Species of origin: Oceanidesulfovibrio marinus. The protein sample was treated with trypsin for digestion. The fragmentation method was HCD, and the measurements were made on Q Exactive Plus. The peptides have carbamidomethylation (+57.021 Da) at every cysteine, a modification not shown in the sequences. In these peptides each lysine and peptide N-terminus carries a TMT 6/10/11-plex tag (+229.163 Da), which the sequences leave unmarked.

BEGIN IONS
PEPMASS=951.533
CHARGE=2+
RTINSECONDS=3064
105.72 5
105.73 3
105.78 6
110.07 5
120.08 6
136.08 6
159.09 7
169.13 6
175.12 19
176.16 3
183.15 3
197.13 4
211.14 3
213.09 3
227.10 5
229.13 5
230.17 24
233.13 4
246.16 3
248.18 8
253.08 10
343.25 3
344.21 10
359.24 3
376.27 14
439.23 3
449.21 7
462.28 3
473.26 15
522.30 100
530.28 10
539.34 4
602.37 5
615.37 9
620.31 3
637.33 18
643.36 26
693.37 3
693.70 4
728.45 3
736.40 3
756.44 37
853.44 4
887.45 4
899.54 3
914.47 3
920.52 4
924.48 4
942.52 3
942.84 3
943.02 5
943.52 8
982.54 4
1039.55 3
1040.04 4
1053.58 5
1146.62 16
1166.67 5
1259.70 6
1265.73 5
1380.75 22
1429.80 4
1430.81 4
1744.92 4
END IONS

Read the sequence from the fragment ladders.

The neutral mass calculated from the precursor m/z 951.533 and charge 2+ is 1901.051 Da.

y fragments, read from the C-terminus, starting with one water and one proton (19.018):
y1 175.12: +156.10 = R
y2 246.16: +71.04 = A
y3 359.24: +113.08 = L/I
y4 522.30: +163.06 = Y
y5 637.33: +115.03 = perhaps D
y6 736.40: +99.07 = V
y8 920.52: +184.12 = possibly A + L/I (order not shown)
y10 1146.62: +226.10 = possibly E + P (order not shown)
y11 1259.70: +113.08 = L/I
y13 1429.80: +170.10 = possibly A + V, or G + L/I (order not shown)
Last y -> MH+ (whole peptide): 472.26 = possibly D + Q, or E + N, or G + W, after taking off the terminal +229.16 (order not shown)

Take a proton (1.007) as the start and read the b series from the N-terminus:
b1 344.21: +343.20 = N with the terminal +229.16
b2 473.26: +129.05 = E
b3 530.28: +57.02 = G
b4 643.36: +113.08 = L/I
b5 756.44: +113.08 = L/I
b7 982.54: +226.10 = possibly E + P (order not shown)
b8 1053.58: +71.04 = A
b9 1166.67: +113.09 = L/I
b10 1265.73: +99.06 = V
b11 1380.75: +115.02 = perhaps D

Sequence with mass gaps: NEGLL[226.10]ALV[115.02]YLAR. I and L are not distinguished.

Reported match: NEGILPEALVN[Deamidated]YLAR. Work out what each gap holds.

The gap of 226.10 is PE, calculated 226.095.
The gap of 115.02 is N[Deamidated], calculated 115.027.
The peptide's calculated mass is 1901.046 Da.

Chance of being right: 0.99
What each peak is:
136.08: Y immonium
175.12: y1
183.15: LP-CO internal
211.14: LP internal
227.10: PE internal
229.13: y2-NH3
230.17: whole tag
246.16: y2
344.21: b1
359.24: y3
473.26: b2
522.30: y4
530.28: b3
615.37: a4
620.31: y5-NH3
637.33: y5
643.36: b4
728.45: a5
736.40: y6
756.44: b5
920.52: y8
942.52: precursor-H2O^2
943.02: precursor-NH3^2
943.52: precursor-NH3^2 13C
982.54: b7
1053.58: b8
1146.62: y10
1166.67: b9
1259.70: y11
1265.73: b10
1380.75: b11
1429.80: y13
1430.81: y13 13C